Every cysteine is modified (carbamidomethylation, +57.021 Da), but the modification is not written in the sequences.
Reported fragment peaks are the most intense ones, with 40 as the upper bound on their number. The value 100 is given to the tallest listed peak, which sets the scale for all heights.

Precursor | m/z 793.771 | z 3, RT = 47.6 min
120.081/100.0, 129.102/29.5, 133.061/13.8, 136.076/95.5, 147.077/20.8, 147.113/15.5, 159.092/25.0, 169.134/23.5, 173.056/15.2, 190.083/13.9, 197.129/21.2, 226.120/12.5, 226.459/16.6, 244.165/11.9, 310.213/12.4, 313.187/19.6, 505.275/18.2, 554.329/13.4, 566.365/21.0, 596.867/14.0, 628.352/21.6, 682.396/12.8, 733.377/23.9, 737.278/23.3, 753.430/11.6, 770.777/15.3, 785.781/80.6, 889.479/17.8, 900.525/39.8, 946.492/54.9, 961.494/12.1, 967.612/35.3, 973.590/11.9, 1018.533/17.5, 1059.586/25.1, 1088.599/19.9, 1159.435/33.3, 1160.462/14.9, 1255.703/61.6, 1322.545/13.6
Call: AIQVAAGAASGQVPVLGGVIDTGTAR
Match confidence: high, 90%
PTMs: none | Intensity explained: 28% | Bonds covered: 10 of 25 | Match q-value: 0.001 | Neutral mass: 2378.291 Da | Residues the ladder does not order: A1-Q3, V4-A6, G7-A8, S10-V13, P14-V15, G18-V19, I20-D21, T22-R26
Fragment assignments:
  310.213 int. PVL
  313.187 b3
  505.275 y5
  554.329 b6
  628.352 y13 2+
  682.396 b8
  733.377 y7
  753.430 b9
  889.479 y9
  946.492 y10
  1059.586 y11
  1255.703 y13

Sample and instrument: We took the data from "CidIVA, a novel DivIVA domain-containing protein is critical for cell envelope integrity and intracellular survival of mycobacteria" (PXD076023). The sample: organism: Mycobacterium smegmatis; material: cell lysate immunoprecipitate; treatment: anti-FLAG pull-down; time: 12 h growth. enzyme=trypsin. Tandem mass spectra were obtained on orbitrap by means of HCD fragmentation.